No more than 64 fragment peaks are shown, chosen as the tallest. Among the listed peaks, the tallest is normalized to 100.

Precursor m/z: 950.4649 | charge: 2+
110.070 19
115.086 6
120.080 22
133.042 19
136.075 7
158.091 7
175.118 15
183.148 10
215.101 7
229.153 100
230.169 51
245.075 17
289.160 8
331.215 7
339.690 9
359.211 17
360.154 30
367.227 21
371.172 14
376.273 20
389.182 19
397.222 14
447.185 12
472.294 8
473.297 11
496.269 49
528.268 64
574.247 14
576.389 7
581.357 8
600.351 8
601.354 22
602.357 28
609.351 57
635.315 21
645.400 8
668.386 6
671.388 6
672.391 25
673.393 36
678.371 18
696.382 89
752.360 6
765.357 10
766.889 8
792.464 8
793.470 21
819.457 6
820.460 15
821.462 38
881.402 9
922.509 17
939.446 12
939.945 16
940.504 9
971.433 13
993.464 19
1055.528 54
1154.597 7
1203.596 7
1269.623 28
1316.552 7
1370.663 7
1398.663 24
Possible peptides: {"[TMT6plex]-HEISPFDVDEIC[Carbamidomethyl]PI": "99%"}
PTMs: a TMT 6/10/11-plex tag on the N-terminus and carbamidomethylation on C12; Elemental formula: C82[13C]4H131N18[15N]O27S; Calculated monoisotopic mass: 1898.9287 Da; Backbone bonds with an ion: 11 of 13; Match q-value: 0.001; Order not shown by the fragments: P5-F6, P13-I14
Annotated peaks: 229.153 = y2, 389.182 = y3, 367.227 = b1, 496.269 = b2, 609.351 = b3, 696.382 = b4, 940.504 = b6, 1055.528 = b7, 528.268 = b7^2+, 1154.597 = b8, 1269.623 = b9, 635.315 = b9^2+, 1398.663 = b10, 371.172 = y3-H2O, 678.371 = b4-H2O, 581.357 = a3, 668.386 = a4, 1370.663 = a10, 215.101 = internal DV, 245.075 = internal DE, 360.154 = internal PFD, 447.185 = internal SPFD, 574.247 = internal PFDVD, 110.070 = H immonium, 120.080 = F immonium, 133.042 = C(cam) immonium, 230.169 = cleaved tag

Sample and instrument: Enzymatic digestion was performed using trypsin. Fragmentation | HCD.